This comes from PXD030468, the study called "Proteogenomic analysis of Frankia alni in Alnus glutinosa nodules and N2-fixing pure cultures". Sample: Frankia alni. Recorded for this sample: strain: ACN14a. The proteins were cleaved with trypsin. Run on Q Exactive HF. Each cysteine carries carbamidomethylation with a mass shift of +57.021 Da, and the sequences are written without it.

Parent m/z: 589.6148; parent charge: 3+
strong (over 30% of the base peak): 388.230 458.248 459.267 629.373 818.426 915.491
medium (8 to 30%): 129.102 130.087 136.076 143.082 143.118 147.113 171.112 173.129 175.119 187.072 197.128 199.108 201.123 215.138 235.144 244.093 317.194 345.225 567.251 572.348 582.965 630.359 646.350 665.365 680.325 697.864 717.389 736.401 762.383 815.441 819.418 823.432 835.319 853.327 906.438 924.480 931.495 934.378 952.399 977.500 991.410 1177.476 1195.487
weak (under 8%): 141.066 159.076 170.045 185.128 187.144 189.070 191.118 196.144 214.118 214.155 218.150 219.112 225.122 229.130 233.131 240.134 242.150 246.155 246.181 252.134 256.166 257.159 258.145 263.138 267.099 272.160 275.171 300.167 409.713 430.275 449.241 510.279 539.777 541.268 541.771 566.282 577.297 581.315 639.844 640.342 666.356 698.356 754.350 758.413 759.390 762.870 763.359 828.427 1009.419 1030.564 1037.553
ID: EIDAHDGDVGEGIAAAAR
Posterior probability: 99%
Mods: none | Chemical formula: C72H115N23O29 | Share of listed intensity explained: 36% | Cleavages seen: 10 of 17 | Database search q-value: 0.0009 | Order not fixed by the main ion series: E1-D8
Fragment annotation:
| m/z | ion |
|---|---|
| 175.12 | y1 |
| 214.12 | int(AAA) |
| 215.14 | a2 |
| 225.12 | b2-H2O |
| 229.13 | y2-NH3 |
| 242.15 | int(GIA) |
| 244.09 | int(GEG) |
| 246.16 | y2 |
| 256.17 | int(IAA) |
| 300.17 | y3-NH3 |
| 317.19 | y3 |
| 388.23 | y4 |
| 449.24 | y10-NH3^2+ |
| 459.27 | y5 |
| 572.35 | y6 |
| 629.37 | y7 |
| 754.35 | y16-NH3^2+ |
| 758.41 | y8 |
| 815.44 | y9 |
| 835.32 | b8-H2O |
| 853.33 | b8 |
| 934.38 | b9-H2O |
| 952.40 | b9 |
| 991.41 | b10-H2O |
| 1009.42 | b10 |
| 1177.48 | b12-H2O |
| 1195.49 | b12 |